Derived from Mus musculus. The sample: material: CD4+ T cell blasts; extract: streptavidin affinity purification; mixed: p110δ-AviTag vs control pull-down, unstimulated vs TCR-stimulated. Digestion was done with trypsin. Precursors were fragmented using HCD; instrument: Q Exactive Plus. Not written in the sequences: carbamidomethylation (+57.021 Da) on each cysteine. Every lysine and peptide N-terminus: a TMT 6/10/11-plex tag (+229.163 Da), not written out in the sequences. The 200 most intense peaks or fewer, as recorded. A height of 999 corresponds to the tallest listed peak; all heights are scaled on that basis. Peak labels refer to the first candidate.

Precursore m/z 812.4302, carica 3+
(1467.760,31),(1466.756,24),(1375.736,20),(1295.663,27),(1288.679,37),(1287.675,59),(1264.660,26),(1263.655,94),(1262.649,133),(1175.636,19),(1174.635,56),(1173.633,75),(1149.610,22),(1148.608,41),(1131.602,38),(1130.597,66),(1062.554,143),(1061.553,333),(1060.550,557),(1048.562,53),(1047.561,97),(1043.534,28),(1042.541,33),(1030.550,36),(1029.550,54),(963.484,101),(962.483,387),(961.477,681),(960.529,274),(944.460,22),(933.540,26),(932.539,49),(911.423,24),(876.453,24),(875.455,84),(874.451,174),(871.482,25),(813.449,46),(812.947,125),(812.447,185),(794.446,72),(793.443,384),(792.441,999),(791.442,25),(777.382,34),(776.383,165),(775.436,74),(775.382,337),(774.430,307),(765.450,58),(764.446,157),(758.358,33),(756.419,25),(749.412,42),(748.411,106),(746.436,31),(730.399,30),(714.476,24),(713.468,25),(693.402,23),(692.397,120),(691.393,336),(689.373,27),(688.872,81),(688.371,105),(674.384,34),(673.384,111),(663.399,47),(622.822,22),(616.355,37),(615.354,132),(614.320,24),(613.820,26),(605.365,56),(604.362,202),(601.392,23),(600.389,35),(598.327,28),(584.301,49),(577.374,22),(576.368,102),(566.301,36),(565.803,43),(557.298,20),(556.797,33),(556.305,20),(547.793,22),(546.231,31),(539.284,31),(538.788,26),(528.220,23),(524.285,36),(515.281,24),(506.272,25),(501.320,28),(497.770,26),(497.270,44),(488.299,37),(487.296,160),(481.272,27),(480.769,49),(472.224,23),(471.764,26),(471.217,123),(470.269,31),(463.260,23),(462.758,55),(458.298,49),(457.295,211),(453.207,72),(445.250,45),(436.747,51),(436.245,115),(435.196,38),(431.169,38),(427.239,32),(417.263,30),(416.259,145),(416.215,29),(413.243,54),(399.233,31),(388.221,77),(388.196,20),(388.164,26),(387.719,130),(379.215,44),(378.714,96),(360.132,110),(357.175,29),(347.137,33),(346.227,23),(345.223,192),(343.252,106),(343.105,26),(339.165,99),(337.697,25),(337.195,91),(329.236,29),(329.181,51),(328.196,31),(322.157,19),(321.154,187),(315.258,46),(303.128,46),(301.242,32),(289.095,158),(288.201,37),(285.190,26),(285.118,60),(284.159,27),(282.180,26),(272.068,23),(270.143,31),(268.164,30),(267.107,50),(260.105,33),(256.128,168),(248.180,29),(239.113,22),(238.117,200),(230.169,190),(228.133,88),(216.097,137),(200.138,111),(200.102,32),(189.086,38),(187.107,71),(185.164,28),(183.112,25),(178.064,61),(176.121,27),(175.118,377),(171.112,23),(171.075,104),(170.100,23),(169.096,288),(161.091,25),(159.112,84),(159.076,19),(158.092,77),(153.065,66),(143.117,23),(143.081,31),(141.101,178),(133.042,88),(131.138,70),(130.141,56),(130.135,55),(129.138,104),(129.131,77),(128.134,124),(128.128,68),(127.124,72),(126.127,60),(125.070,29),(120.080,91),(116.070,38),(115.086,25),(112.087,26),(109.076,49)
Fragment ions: 112.087 (R-NH3 immonium), 115.086 (internal AA-CO), 120.080 (F immonium), 126.127 (reporter), 127.124 (reporter), 128.128 (reporter), 128.134 (reporter), 129.131 (reporter), 129.138 (reporter), 130.135 (reporter), 130.141 (reporter), 131.138 (reporter), 133.042 (C(cam) immonium), 141.101 (internal PA-CO), 143.081 (internal AA), 143.117 (internal GL-CO), 158.092 (y_1-NH3), 159.076 (internal AS), 159.112 (internal VS-CO), 161.091 (internal ST-CO), 169.096 (internal PA), 170.100 (internal PA 13C), 171.075 (internal ST-H2O), 171.112 (internal GL), 175.118 (y_1), 176.121 (y_1 13C), 187.107 (internal VS), 189.086 (internal ST), 200.102 (internal QA), 200.138 (internal NI-CO), 216.097 (internal TN), 228.133 (internal NI), 230.169 (tag ion), 238.117 (internal PAS-H2O), 256.128 (internal PAS), 260.105 (internal VC), 270.143 (internal TPA), 285.118 (internal STN-H2O), 288.201 (y_2), 289.095 (internal CQ), 303.128 (internal STN), 315.258 (a_1), 328.196 (y_3-NH3), 329.181 (internal TNI), 343.252 (b_1), 345.223 (y_3), 346.227 (y_3 13C), 347.137 (internal SVC), 357.175 (internal STPA), 360.132 (internal CQA), 388.164 (internal VCQ), 388.196 (y_7++), 399.233 (y_4-NH3), 416.215 (internal STNI), 416.259 (y_4), 417.263 (y_4 13C), 431.169 (internal CQAA), 457.295 (b_2), 458.298 (b_2 13C), 470.269 (y_5-NH3), 471.217 (internal PASTN), 472.224 (internal PASTN 13C), 487.296 (y_5), 488.299 (y_5 13C), 576.368 (a_3), 577.374 (a_3 13C), 584.301 (internal PASTNI), 598.327 (y_6-NH3), 604.362 (b_3), 605.365 (b_3 13C), 615.354 (y_6), 616.355 (y_6 13C), 663.399 (a_4), 673.384 (b_4-H2O), 674.384 (b_4-H2O 13C), 691.393 (b_4), 692.397 (b_4 13C), 693.402 (b_4 13C2), 758.358 (y_7-NH3), 764.446 (a_5), 765.450 (a_5 13C), 774.430 (b_5-H2O), 775.382 (y_7), 775.436 (b_5-H2O 13C), 776.383 (y_7 13C), 777.382 (y_7 13C2), 792.441 (b_5), 793.443 (b_5 13C), 794.446 (b_5 13C2), 871.482 (b_6-H2O), 874.451 (y_8), 875.455 (y_8 13C), 876.453 (y_8 13C2), 932.539 (a_7), 933.540 (a_7 13C), 944.460 (y_9-NH3), 960.529 (b_7), 961.477 (y_9), 962.483 (y_9 13C), 963.484 (y_9 13C2), 1029.550 (b_8-H2O), 1030.550 (b_8-H2O 13C), 1042.541 (y_10-H2O), 1047.561 (b_8), 1048.562 (b_8 13C), 1060.550 (y_10), 1061.553 (y_10 13C), 1062.554 (y_10 13C2), 1130.597 (b_9-H2O), 1131.602 (b_9-H2O 13C), 1148.608 (b_9), 1149.610 (b_9 13C), 1173.633 (y_11), 1174.635 (y_11 13C), 1175.636 (y_11 13C2), 1262.649 (b_10), 1263.655 (b_10 13C), 1264.660 (b_10 13C2), 1287.675 (y_12), 1288.679 (y_12 13C), 1375.736 (b_11)
Ranking: {"LNFSTPASTNIVSVCQAAGLR": "almost certain, 99%"}
Elemental formula: C102[13C]4H176N29[15N]O33S; Theoretical neutral mass: 2434.2841 Da; Precursor error: -6.3 ppm; Protein match: Phosphoribosylformylglycinamidine synthase (Pfas, Q5SUR0); Residues whose order the peaks leave open: P6-A7